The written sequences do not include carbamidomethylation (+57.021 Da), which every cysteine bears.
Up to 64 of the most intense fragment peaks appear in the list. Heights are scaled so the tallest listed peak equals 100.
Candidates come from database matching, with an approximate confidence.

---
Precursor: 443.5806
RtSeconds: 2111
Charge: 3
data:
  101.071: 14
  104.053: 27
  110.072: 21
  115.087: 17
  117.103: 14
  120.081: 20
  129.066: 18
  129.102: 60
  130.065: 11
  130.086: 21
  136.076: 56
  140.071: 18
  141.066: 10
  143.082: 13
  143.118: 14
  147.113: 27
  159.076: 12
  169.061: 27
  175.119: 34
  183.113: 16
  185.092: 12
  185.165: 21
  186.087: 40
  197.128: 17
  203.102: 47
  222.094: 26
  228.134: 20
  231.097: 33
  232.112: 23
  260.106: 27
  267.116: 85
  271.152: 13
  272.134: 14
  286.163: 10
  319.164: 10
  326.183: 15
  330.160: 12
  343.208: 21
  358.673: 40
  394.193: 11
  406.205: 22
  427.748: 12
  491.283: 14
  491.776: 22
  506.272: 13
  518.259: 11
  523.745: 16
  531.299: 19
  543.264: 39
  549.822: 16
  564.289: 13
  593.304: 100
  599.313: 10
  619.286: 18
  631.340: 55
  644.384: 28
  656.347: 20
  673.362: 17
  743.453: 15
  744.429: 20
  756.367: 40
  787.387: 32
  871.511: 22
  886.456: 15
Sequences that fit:
* TEVQQVLNNRK (99%)
Elemental formula: C55H97N19O19
Calculated monoisotopic mass: 1327.7208 Da
Precursor mass error: -0.6 ppm
Explained intensity: 22%
Backbone bonds with an ion: 6 of 10
Source protein: Centromere-associated protein E (Cenpe, Q6RT24)
Position in protein: 2091-2101
Organism: Mus musculus
Precursor neutral mass: 1327.720 Da
Assigned peaks: Q immonium (101.071) | y1-H2O (129.102) | y1-NH3 (130.086) | y1 (147.113) | a2 (203.102) | b2 (231.097) | y7-NH3++ (427.748) | y8-NH3++ (491.776) | y4 (531.299) | y9++ (549.822) | y5 (644.384) | y6 (743.453) | y7 (871.511)
Looks chimeric with: GQVCVMIHSGSR (3+), giving y1 (175.119) | b2 (186.087) | y4 (406.205) | y5 (543.264) | y6 (656.347) | y7 (787.387) | y8 (886.456)

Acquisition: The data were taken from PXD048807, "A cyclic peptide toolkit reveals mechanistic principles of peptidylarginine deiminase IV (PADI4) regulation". The origin of the sample is Mus musculus. Sample conditions: strain: E14 mouse embryonic stem cells; material: cell lysate; genotype: stable expression of human PADI4; extract: cyclic peptide pull-down. Digestion: trypsin. For these measurements the instrument was Q Exactive and fragmentation was done by HCD.